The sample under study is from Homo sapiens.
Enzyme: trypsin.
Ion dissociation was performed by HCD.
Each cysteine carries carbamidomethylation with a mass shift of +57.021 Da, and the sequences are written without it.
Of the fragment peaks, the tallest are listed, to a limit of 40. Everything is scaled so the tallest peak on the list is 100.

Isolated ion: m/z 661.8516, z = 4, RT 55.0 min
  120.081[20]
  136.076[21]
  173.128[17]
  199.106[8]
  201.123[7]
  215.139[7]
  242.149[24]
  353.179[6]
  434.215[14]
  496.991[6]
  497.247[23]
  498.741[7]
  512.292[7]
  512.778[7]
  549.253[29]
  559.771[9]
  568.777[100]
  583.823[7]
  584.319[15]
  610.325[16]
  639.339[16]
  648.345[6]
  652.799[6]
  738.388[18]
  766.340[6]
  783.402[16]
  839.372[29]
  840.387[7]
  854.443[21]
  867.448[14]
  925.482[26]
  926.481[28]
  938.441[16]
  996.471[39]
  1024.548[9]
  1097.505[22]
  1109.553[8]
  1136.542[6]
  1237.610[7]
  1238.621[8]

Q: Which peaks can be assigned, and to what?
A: 996.471 b8; 926.481 y9 isotope; 925.482 y9; 242.149 int. AAV; 497.247 b4; 854.443 y8; 738.388 b6; 783.402 y7; 639.339 y13-NH3^2; 610.325 b5; 434.215 b7^2; 1024.548 y10; 1109.553 b9; 1238.621 b10 isotope; 512.292 y4; 512.778 y10^2; 583.823 y12^2; 498.741 b8^2; 1237.610 b10

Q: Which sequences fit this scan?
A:
- RNPELQEELQIQAAVAAGDVHTVR 99%